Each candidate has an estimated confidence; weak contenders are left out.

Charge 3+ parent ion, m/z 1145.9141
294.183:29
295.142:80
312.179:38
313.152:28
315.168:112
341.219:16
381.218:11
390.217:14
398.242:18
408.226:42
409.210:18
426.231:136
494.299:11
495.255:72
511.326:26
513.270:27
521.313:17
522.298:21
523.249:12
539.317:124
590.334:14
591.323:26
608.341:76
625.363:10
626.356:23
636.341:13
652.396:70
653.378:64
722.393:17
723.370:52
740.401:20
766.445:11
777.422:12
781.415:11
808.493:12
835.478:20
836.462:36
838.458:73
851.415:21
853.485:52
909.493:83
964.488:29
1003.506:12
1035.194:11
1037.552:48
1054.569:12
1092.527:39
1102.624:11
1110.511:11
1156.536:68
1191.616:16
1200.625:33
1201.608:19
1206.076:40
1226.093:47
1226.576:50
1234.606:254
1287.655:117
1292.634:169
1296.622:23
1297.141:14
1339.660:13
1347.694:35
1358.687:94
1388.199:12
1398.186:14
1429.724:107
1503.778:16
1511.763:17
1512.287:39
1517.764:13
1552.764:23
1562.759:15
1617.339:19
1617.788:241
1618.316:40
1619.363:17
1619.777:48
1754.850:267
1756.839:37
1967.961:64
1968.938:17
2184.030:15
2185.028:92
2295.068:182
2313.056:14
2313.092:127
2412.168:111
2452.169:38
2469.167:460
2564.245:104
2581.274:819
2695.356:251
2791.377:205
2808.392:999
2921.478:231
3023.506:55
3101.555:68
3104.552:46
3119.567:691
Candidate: SINPTINIIGVQSENVHGMAASYQAGEIINHR with an M+2 precursor, very strong
Modified residues: none; Calculated mass: 3432.7208 Da; Intensity explained: 74%; Protein: L-threonine dehydratase catabolic TdcB (tdcB, A0A7H8UFS6)
What each peak is:
295.142,internal NPT-H2O
312.179,y(2)+
313.152,internal NPT
315.168,b(3)+
341.219,internal INI
398.242,internal NIIG
426.231,y(3)+
495.255,b(5)-H2O+
513.270,b(5)+
539.317,y(4)+
608.341,b(6)-H2O+
626.356,b(6)+
652.396,y(5)+
722.393,b(7)-H2O+
723.370,b(7)-NH3+
740.401,b(7)+
835.478,b(8)-H2O+
836.462,b(8)-NH3+
838.458,y(7)+
853.485,b(8)+
909.493,y(8)+
1037.552,y(9)+
1092.527,y(20)++
1156.536,y(21)++
1200.625,y(10)+
1206.076,y(22)++
1226.093,y(23)-NH3++
1234.606,y(23)++
1287.655,y(11)+
1347.694,y(25)++
1358.687,y(12)+
1429.724,y(13)+
1511.763,y(28)++
1552.764,b(30)-H2O++
1617.339,y(30)++
1617.788,y(15)+
1754.850,y(16)+
1967.961,y(18)+
2184.030,y(20)+
2185.028,y(20)+ 13C
2295.068,y(21)-NH3+
2564.245,y(24)-NH3+
2581.274,y(24)+
2791.377,y(26)-NH3+
2808.392,y(26)+
2921.478,y(27)+
3101.555,y(29)-H2O+
3104.552,b(30)-H2O+
3119.567,y(29)+

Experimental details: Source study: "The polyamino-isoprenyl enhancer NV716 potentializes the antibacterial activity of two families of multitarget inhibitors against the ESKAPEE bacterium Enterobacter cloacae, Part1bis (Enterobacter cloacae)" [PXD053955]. This sample is of Enterobacter cloacae origin. Experimental condition: strain: ATCC 23355; material: cell lysate; extract: streptavidin enrichment of click-labelled proteins. Protease: trypsin. Spectra from Q Exactive Plus. Fragments with a clear isotope pattern were recalculated as singly charged ions.